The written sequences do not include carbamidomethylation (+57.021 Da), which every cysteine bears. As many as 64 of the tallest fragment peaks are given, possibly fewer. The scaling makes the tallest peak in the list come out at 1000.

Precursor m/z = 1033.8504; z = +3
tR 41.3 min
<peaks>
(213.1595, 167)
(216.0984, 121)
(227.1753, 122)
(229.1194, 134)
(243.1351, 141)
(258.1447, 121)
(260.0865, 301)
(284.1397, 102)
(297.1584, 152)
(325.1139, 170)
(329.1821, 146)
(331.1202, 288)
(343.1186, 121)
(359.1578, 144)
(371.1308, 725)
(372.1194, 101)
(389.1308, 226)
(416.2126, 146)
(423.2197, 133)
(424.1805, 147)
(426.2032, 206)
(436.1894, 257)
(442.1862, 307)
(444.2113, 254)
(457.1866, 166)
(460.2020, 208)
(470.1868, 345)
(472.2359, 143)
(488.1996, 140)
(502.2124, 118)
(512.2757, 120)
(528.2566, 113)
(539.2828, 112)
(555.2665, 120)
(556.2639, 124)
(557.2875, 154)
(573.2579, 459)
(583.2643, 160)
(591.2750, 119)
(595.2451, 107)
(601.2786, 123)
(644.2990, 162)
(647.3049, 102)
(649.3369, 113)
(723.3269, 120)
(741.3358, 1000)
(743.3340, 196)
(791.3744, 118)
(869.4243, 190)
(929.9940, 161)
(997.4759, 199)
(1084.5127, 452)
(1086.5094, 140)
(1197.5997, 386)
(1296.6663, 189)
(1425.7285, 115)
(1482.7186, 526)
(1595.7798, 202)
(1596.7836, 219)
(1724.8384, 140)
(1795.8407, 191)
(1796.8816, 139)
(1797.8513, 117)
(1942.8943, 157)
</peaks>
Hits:
1. ESGDVLLSGADIFAELGEVISGAKPAHCEK (90%)
Chemical formula: C134H215N35O47S
Theoretical neutral mass: 3098.5230 Da
Protein match: Ketimine reductase mu-crystallin (Crym, O54983)
Measured neutral mass: 3098.529 Da
Explained peaks:
internal-SGA: 216.0984
y2-18: 258.1447
internal-SGD: 260.0865
internal-LSGA: 329.1821
internal-SGAD: 331.1202
b4: 389.1308
y7-18^2+: 426.2032
y3: 436.1894
a5: 460.2020
b5-18: 470.1868
b5: 488.1996
b6-18: 583.2643
b6: 601.2786
y6-18: 723.3269
y6: 741.3358
y7: 869.4243
y9: 997.4759
y10: 1084.5127
y11: 1197.5997
y12: 1296.6663
y13: 1425.7285
y14: 1482.7186
y16: 1724.8384

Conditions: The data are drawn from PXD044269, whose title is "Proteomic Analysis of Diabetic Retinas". The sample originates from Mus musculus. The sample: strain: C57BL/6J; material: retina; extract: global proteome (no glycan enrichment). Digested with trypsin. Data acquired on LTQ Orbitrap Velos.